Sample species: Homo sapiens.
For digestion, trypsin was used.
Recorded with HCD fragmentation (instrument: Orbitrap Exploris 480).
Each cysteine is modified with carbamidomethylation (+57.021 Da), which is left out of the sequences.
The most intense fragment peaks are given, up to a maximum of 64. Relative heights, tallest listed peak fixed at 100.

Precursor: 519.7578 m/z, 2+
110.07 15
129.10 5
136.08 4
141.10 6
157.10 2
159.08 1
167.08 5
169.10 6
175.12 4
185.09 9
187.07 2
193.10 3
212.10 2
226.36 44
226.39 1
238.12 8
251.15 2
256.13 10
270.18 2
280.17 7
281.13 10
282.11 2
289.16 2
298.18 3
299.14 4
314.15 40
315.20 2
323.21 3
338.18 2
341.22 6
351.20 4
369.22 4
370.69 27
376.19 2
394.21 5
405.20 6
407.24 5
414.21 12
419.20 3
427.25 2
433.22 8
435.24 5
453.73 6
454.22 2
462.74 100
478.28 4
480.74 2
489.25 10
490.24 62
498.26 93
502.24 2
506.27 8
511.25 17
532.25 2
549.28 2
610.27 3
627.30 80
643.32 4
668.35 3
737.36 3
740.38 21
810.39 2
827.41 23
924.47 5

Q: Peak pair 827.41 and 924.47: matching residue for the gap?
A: The residue mass of proline (P) is 97.05, which matches the gap of 97.06.

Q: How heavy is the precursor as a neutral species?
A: The value is 1037.501 Da, the product of (m/z − 1.00728) and 2.

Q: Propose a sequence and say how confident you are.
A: {"(carb)-APSIHGGSGGR": "highly likely, 85%", "something unlisted": "less likely, 15%"}

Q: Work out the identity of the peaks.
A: 110.07 immonium H, 157.10 internal-PS-CO, 167.08 internal-PS-H2O, 175.12 y1, 185.09 internal-PS, 212.10 b2, 251.15 internal-IH, 280.17 internal-PSI-H2O, 281.13 b3-H2O, 289.16 y3, 298.18 internal-PSI, 299.14 b3, 314.15 y7^2, 338.18 internal-SIH, 370.69 y8^2, 376.19 y4, 394.21 b4-H2O, 405.20 y9-H2O^2, 414.21 y9^2, 433.22 y5, 435.24 internal-PSIH, 453.73 y10-H2O^2, 454.22 y10-NH3^2, 462.74 y10^2, 490.24 y6, 511.25 parent-NH3^2, 549.28 b5, 610.27 y7-NH3, 627.30 y7, 740.38 y8, 810.39 y9-NH3, 827.41 y9, 924.47 y10

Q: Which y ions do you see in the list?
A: y1, y3, y4, y5, y6, y7, y8, y9 and y10.

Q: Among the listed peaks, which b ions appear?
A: b2, b3 and b5.